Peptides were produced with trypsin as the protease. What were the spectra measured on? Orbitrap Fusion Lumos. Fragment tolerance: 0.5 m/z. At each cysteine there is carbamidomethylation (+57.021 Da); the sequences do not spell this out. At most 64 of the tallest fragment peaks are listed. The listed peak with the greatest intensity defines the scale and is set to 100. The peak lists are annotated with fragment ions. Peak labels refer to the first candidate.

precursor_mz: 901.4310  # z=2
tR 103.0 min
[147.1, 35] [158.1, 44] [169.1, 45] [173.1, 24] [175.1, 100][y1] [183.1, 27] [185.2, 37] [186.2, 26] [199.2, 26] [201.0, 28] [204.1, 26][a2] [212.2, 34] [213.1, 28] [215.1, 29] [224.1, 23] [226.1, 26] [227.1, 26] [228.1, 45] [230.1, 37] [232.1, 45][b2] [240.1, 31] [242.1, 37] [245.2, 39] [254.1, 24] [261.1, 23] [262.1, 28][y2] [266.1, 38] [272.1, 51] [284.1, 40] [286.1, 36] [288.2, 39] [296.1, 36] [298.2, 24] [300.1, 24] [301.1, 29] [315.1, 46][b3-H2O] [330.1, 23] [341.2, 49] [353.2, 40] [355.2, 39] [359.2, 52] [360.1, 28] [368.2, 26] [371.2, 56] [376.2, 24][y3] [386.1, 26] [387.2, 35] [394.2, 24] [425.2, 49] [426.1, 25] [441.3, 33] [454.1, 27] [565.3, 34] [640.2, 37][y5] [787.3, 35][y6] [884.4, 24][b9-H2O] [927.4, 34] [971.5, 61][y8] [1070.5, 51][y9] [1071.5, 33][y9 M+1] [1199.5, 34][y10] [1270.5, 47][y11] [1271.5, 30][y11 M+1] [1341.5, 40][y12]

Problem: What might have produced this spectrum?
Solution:
- ACTQAAEVALFTYNSR [0.99]